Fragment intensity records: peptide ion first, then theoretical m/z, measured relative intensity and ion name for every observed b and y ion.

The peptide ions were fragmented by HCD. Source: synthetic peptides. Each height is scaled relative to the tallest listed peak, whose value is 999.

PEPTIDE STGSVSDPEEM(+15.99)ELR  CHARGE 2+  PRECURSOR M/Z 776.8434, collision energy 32
175.119 | 93 y1
189.087 | 182 b2
246.108 | 60 b3
288.203 | 63 y2
333.140 | 161 b4
417.246 | 40 y3
432.209 | 52 b5
460.213 | 159 y7 2+
517.727 | 26 y8 2+
564.281 | 55 y4
634.268 | 23 b7
693.324 | 75 y5
822.366 | 38 y6
919.419 | 999 y7
1034.446 | 191 y8
1121.478 | 561 y9
1220.546 | 97 y10
1307.578 | 31 y11
1364.600 | 74 y12

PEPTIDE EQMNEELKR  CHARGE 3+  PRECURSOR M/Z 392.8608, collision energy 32
152.111 | 15 y2 2+
175.119 | 999 y1
208.653 | 162 y3 2+
258.108 | 58 b2
273.174 | 48 y4 2+
303.214 | 497 y2
337.695 | 158 y5 2+
394.717 | 672 y6 2+
416.298 | 704 y3
460.237 | 331 y7 2+
545.341 | 815 y4
674.383 | 615 y5
788.426 | 613 y6

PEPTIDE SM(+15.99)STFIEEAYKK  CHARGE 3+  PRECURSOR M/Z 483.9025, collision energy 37
147.113 | 397 y1
219.639 | 21 y3 2+
235.075 | 913 b2
255.158 | 90 y4 2+
275.208 | 999 y2
319.679 | 14 y5 2+
322.107 | 141 b3
384.200 | 19 y6 2+
423.154 | 149 b4
438.271 | 588 y3
440.742 | 78 y7 2+
509.308 | 689 y4
514.277 | 95 y8 2+
564.800 | 15 y9 2+
570.223 | 119 b5
608.316 | 21 y10 2+
638.351 | 579 y5
683.307 | 15 b6
767.393 | 822 y6
880.477 | 347 y7
1027.546 | 154 y8
1128.594 | 13 y9
1215.626 | 7 y10

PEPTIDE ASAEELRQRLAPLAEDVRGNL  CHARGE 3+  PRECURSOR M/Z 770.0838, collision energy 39
132.102 | 52 y1
159.076 | 246 b2
230.114 | 36 b3
246.145 | 27 y2
303.166 | 12 y3
359.156 | 51 b4
459.267 | 44 y4
488.199 | 32 b5
521.275 | 235 b9 2+
542.293 | 38 y10 2+
558.336 | 999 y5
577.812 | 61 y11 2+
577.817 | 61 b10 2+
613.336 | 79 b11 2+
661.862 | 23 b12 2+
673.363 | 89 y6
712.404 | 41 y13 2+
718.404 | 77 b13 2+
753.923 | 80 b14 2+
757.384 | 58 b7
776.434 | 33 y14 2+
802.405 | 76 y7
818.444 | 113 b15 2+
873.442 | 228 y8
875.958 | 921 b16 2+
885.442 | 28 b8
925.492 | 45 b17 2+
986.527 | 111 y9
1032.053 | 55 b19 2+
1041.544 | 47 b9
1083.579 | 241 y10
1154.616 | 97 y11
1154.628 | 97 b10
1267.700 | 43 y12

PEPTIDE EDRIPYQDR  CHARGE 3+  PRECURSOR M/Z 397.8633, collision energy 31
175.119 | 725 y1
201.093 | 21 b3 2+
290.146 | 321 y2
306.161 | 60 b5 2+
339.664 | 80 y5 2+
401.178 | 828 b3
418.204 | 999 y3
474.257 | 83 y7 2+
514.262 | 451 b4
531.770 | 141 y8 2+
581.268 | 649 y4
678.321 | 309 y5
774.378 | 45 b6
791.405 | 14 y6

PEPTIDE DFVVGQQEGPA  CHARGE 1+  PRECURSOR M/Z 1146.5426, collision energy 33
187.108 | 346 y2
244.129 | 255 y3
263.103 | 676 b2
362.171 | 999 b3
373.172 | 62 y4
461.239 | 239 b4
501.230 | 158 y5
518.261 | 85 b5
629.289 | 52 y6
646.320 | 95 b6
686.310 | 31 y7
774.378 | 74 b7
785.379 | 45 y8
903.421 | 48 b8

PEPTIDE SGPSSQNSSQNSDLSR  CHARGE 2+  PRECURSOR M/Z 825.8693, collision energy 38
145.061 | 133 b2
175.119 | 735 y1
242.114 | 431 b3
262.151 | 377 y2
329.146 | 306 b4
375.235 | 962 y3
490.262 | 216 y4
577.294 | 443 y5
691.337 | 571 y6
906.428 | 850 y8
993.460 | 964 y9
1107.503 | 999 y10
1235.561 | 348 y11
1322.593 | 524 y12
1409.625 | 288 y13